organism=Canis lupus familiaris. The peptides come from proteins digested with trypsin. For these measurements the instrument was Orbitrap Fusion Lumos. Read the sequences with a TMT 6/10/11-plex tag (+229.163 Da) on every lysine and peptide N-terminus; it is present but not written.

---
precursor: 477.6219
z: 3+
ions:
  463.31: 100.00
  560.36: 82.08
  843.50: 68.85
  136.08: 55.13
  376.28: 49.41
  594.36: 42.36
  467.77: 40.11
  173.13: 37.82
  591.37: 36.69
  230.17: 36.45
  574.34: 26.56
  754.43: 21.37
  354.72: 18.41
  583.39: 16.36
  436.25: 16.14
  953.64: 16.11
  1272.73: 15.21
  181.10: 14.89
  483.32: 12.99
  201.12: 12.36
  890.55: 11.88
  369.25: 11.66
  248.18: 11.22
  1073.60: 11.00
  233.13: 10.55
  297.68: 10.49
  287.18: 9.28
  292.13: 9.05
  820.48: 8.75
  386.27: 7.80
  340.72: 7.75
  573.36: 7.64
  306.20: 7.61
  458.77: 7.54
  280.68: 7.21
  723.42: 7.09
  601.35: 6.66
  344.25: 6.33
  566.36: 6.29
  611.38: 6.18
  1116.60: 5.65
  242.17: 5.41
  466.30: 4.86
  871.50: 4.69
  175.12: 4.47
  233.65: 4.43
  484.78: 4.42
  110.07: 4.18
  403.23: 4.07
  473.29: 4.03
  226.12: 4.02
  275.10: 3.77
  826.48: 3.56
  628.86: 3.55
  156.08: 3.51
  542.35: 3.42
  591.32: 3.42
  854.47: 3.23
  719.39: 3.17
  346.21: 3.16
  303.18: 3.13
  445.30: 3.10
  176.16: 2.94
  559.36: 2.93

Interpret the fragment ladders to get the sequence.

The precursor at m/z 477.6219 with charge 3+ has a neutral mass of 1429.844 Da.

y series, read from the C-terminus, starting from water plus a proton (19.018):
y1 376.28: +357.26 = K(+229.16)
y2 463.31: +87.03 = S
y3 560.36: +97.05 = P
y4 723.42: +163.06 = Y
y5 820.48: +97.06 = P
MH+ minus the last y ion: 610.37 = residues not identified by this step

In the b series, reading runs from the N-terminus and begins at a proton (1.007):
b1 386.27: +385.26 = R with the terminal +229.16
b2 483.32: +97.05 = P
b3 611.38: +128.06 = Q
b5 871.50: +260.12 = a gap that fits L/I + M(+15.99), or P + Y (order open)
From the last b ion to the whole peptide (MH+, less water): 541.34 = residues not identified by this step

RPQPYPSK is the matched peptide, and its calculated mass is 1429.845 Da.

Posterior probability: 99%
Peak annotations:
- y2, 463.31
- y3, 560.36
- a5, 843.50
- imm Y, 136.08
- y1, 376.28
- b3-NH3, 594.36
- tag ion, 230.17
- b4++, 354.72
- a3, 583.39
- b5++, 436.25
- b2, 483.32
- b3-NH3++, 297.68
- y5, 820.48
- b1, 386.27
- b3++, 306.20
- y3++, 280.68
- y4, 723.42
- b3, 611.38
- b2++, 242.17
- b2-NH3, 466.30
- b5, 871.50
- b2-NH3++, 233.65
- b6++, 484.78
- internal PQ, 226.12
- y3-H2O, 542.35
- b5-NH3, 854.47
- b4-NH3++, 346.21
- y2-H2O, 445.30